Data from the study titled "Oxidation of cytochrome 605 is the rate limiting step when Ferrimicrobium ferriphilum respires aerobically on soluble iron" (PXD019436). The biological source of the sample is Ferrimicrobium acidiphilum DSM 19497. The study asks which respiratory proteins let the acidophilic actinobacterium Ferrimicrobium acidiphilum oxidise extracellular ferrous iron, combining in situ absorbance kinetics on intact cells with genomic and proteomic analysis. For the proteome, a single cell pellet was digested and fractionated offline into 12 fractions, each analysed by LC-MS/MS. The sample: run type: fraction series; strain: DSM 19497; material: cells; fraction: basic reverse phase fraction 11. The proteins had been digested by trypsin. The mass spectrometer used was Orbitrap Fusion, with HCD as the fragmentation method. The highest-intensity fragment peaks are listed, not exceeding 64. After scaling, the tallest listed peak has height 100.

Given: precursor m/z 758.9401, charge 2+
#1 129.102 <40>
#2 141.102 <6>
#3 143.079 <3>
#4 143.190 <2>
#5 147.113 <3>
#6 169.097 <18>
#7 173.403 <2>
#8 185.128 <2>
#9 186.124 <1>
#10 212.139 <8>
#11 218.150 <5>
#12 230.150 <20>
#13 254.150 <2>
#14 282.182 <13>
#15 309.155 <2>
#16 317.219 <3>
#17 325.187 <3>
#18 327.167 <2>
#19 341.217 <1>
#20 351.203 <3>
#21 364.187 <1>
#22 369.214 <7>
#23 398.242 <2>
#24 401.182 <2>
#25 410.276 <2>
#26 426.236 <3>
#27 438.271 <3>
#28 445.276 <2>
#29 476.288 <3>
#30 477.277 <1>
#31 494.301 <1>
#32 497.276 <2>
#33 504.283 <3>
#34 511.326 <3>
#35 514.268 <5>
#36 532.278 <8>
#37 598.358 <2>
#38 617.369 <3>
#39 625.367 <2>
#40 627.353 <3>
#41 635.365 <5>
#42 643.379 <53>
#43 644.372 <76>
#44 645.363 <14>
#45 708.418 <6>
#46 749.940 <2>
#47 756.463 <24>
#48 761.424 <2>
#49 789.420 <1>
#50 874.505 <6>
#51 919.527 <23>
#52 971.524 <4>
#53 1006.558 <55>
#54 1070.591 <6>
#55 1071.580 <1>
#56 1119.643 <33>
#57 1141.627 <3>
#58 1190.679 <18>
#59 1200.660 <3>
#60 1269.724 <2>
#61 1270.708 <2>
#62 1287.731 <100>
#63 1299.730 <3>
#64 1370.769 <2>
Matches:
1) TKPALSYLPTQVAK	99%
Mods: none | Monoisotopic mass: 1515.8661 Da | Explained intensity: 91% | Backbone bonds with an ion: 12 of 13 | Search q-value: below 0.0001 | From protein: Pseudomonalisin (pcp4, A0A0D8FTV2) | Residues: 126-139 | Cleavage: one end was not made by the enzyme
Fragment ions:
- 1287.731: y12
- 644.372: y12^2+
- 1006.558: y9
- 643.379: y6
- 129.102: y1-H2O
- 1119.643: y10
- 756.463: y7
- 919.527: y8
- 230.150: b2
- 169.097: int PA
- 1190.679: y11
- 645.363: int PALSYL
- 282.182: int PAL
- 532.278: int PALSY
- 212.139: b2-H2O
- 369.214: int PALS
- 874.505: b8
- 141.102: int PA-CO
- 708.418: y13^2+
- 635.365: y12-H2O^2+
- 218.150: y2
- 426.236: int PTQV
- 511.326: b5
- 317.219: y3
- 147.113: y1
- 1200.660: b11
- 1299.730: b12
- 497.276: int PTQVA
- 327.167: int PTQ
- 185.128: int AL
- 1269.724: y12-H2O
- 1270.708: y12-NH3
- 598.358: b6
- 410.276: int KPAL
- 749.940: parent-H2O^2+
- 761.424: b7
- 625.367: y6-H2O
- 445.276: y4
- 1370.769: b13
- 398.242: b4
- 309.155: int PTQ-H2O
- 494.301: b5-NH3
- 477.277: b9-H2O^2+
- 364.187: int LSY